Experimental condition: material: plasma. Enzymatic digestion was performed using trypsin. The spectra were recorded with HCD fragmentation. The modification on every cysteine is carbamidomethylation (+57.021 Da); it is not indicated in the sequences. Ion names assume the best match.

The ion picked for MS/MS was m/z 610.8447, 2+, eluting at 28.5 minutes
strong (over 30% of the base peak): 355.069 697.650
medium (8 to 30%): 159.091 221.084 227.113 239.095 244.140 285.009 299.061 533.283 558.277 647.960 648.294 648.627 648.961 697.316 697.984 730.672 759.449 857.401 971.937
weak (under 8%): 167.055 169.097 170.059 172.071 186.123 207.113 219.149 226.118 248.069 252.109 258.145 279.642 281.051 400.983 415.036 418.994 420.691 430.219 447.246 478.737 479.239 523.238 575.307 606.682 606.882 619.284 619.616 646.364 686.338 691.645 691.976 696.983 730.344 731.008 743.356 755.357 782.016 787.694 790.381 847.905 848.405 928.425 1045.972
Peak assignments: 533.283 -> y4; 646.364 -> y5; 759.449 -> y6
Sequences that fit:
  TTMKIIPFNR: highly likely
PTMs: none | Explained intensity: 4% | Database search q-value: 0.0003 | Measured neutral mass: 1219.675 Da
Looks chimeric with: SRWQQGNVFSCSVMHEALHNHYTQK/5 at m/z 609.69, with 244.140 -> b2; 430.219 -> b3; 558.277 -> b4; 686.338 -> b5; 743.356 -> b6; 790.381 -> y6; 857.401 -> b7